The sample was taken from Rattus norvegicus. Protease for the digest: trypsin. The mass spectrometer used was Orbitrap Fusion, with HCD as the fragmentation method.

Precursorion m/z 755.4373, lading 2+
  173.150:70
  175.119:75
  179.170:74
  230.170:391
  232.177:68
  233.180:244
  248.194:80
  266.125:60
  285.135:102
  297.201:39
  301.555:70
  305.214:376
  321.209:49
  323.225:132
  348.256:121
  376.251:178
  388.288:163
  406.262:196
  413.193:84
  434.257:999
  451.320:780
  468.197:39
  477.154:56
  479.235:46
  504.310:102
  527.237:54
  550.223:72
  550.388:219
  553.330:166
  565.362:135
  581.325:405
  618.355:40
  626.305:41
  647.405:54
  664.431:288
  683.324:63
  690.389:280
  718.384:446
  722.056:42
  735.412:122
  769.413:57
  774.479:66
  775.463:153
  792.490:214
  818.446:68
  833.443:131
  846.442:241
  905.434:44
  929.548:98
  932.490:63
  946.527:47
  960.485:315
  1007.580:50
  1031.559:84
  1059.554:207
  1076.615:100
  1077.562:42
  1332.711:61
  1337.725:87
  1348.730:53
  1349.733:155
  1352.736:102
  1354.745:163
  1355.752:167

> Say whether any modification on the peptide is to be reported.
Yes, modified as follows: a TMTpro tag on the N-terminus and a TMTpro tag on K7.

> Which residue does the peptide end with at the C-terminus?
Lysine, written K.

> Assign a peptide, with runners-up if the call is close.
{"(+304.21)-EFHQNVK(+304.21)": "99%"}

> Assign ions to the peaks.
266.125 [int. HQ] | 285.135 [int. FH] | 305.214 [whole tag] | 406.262 [a1] | 413.193 [int. FHQ] | 434.257 [b1] | 451.320 [y1] | 479.235 [int. HQNV] | 527.237 [int. FHQN] | 550.388 [y2] | 553.330 [a2] | 581.325 [b2] | 647.405 [y3-NH3] | 664.431 [y3] | 690.389 [a3] | 718.384 [b3] | 774.479 [y4-H2O] | 775.463 [y4-NH3] | 792.490 [y4] | 818.446 [a4] | 846.442 [b4] | 929.548 [y5] | 932.490 [a5] | 960.485 [b5] | 1031.559 [a6] | 1059.554 [b6] | 1076.615 [y6]

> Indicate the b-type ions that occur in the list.
b1, b2, b3, b4, b5 and b6.